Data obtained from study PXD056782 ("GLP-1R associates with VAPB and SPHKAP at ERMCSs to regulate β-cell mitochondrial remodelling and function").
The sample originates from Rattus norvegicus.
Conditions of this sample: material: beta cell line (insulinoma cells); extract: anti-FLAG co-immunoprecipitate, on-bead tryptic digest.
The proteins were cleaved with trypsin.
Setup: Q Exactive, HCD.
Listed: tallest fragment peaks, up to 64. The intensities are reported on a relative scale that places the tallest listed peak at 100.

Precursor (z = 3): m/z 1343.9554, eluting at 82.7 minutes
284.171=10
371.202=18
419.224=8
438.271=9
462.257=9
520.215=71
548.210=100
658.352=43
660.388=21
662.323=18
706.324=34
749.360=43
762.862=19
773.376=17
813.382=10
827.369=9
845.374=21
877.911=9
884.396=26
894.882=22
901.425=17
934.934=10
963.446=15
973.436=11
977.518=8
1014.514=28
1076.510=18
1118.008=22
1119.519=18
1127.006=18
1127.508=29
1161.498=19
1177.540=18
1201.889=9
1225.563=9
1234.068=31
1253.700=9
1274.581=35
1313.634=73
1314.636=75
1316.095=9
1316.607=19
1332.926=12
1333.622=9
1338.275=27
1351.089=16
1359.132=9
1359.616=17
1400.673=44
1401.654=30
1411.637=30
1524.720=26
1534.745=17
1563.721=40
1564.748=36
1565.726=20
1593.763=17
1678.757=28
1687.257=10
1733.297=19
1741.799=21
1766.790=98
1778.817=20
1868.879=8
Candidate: (-17.03)-QSPDHPTVGAGMLHITENGPTEVDYSPSDIQDSSLSHK 99%
Mods: cyclisation to pyroglutamate on the N-terminus
Molecular formula: C171H261N47O64S
Monoisotopic mass: 4028.8334 Da
Precursor mass error: +2.7 ppm
Share of listed intensity explained: 68%
From protein: Microtubule-associated protein 1B (Map1b, P15205)
Residues whose order the peaks leave open: Q1-H5, P6-V8, G11-M12, P20-E22, P27-D29, S33-L35, H37-K38
Fragment assignments:
y2+	284.171
y3+	371.202
a5+	520.215
b5+	548.210
y6+	658.352
b14++	706.324
b15++	762.862
y7+	773.376
b16++	813.382
b8-H2O+	827.369
b8+	845.374
b17++	877.911
b9-H2O+	884.396
y8+	901.425
b18++	934.934
b19++	963.446
b10+	973.436
y9+	1014.514
b22-H2O++	1118.008
b22++	1127.006
b22++ M+1	1127.508
b12+	1161.498
b24-NH3++	1225.563
b24++	1234.068
b13+	1274.581
y12+	1313.634
y12+ M+1	1314.636
precursor-NH3+++	1338.275
b26++	1359.132
y13+	1400.673
b14+	1411.637
b15+	1524.720
y14+	1563.721
y29++	1564.748
y15+	1678.757
y33-NH3++	1733.297
y33++	1741.799
b18+	1868.879